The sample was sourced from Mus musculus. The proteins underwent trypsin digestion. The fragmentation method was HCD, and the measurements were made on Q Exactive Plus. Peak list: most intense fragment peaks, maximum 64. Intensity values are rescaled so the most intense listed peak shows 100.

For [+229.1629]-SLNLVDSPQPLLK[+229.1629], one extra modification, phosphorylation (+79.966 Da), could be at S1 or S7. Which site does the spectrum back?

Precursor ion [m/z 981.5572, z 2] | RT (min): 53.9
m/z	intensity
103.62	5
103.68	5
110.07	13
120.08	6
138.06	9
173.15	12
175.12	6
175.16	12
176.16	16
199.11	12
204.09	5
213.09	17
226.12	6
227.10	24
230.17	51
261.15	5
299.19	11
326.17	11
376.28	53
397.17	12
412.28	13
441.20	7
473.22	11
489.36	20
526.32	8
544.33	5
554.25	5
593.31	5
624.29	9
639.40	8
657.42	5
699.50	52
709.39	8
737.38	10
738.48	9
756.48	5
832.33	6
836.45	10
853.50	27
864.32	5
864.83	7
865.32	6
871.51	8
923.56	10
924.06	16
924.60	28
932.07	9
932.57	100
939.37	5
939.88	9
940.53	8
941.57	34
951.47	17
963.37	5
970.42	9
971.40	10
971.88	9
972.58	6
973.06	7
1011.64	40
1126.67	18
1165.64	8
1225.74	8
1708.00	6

Putting the modification on S1 matches b(6) at 951.47, y(7) at 1011.64 and y(8) at 1126.67; putting it on S7 does not. The site of modification is S1; the peptide is [+229.1629]-S[+79.9663]LNLVDSPQPLLK[+229.1629].

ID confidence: 0.99
Peak identities: int PQ (226.12) | tag ion (230.17) | y(1) (376.28) | b(1) (397.17) | b(2)-98 (412.28) | y(2) (489.36) | b(3)-98 (526.32) | b(3) (624.29) | b(4)-98 (639.40) | y(4) (699.50) | a(4) (709.39) | b(4) (737.38) | b(5) (836.45) | b(6)-98 (853.50) | p-98^2 (932.57) | b(7)-98 (940.53) | b(6) (951.47) | y(7) (1011.64) | y(8) (1126.67) | b(9)-98 (1165.64) | y(9) (1225.74)